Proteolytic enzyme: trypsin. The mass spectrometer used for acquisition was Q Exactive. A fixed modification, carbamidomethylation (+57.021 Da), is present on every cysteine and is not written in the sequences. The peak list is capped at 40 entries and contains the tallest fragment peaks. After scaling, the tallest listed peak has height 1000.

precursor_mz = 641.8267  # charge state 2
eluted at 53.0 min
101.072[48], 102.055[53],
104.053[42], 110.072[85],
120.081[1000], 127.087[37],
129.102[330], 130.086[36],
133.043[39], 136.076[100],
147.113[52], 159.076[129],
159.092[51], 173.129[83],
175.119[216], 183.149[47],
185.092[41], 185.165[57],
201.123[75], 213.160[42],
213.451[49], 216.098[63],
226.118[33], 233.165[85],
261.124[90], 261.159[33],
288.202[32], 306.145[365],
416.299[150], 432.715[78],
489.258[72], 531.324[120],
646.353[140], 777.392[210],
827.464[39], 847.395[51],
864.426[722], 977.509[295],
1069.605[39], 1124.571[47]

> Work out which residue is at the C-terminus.
Arginine [R].

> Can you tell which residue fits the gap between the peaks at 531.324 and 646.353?
The residue matching the gap of 115.029 is aspartate (D), residue mass 115.027.

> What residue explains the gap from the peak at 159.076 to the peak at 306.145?
The difference is 147.069, which corresponds to phenylalanine (F), residue mass 147.068.

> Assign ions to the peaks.
y1 +R = 175.119, y2 +L = 288.202, y3 +K = 416.299, y4 +D = 531.324, y5 +D = 646.353, y6 +M = 777.392, y7 +S = 864.426, y7(2+) = 432.715, y8 +L = 977.509, y8(2+) = 489.258, y9 +F = 1124.571, b2 +TG = 159.076, b3 +F = 306.145, y7-NH3 = 847.395, internal LS-CO = 173.129, internal LS = 201.123, internal FL-CO = 233.165, internal FL = 261.159, immonium M = 104.053, immonium F = 120.081

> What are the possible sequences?
* TGFLSMDDKLR (confidence 0.99)

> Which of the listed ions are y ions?
y1, y2, y3, y4, y5, y6, y7, y8 and y9.

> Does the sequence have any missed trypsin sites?
Yes, 1; the enzyme did not cut after K9.

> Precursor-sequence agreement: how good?
Since the calculated m/z is 641.8266, the error works out to +0.1 ppm.

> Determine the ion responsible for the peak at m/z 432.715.
m/z 432.715 is labelled y7(2+), which refers to the last 7 residues (SMDDKLR), charge 2+.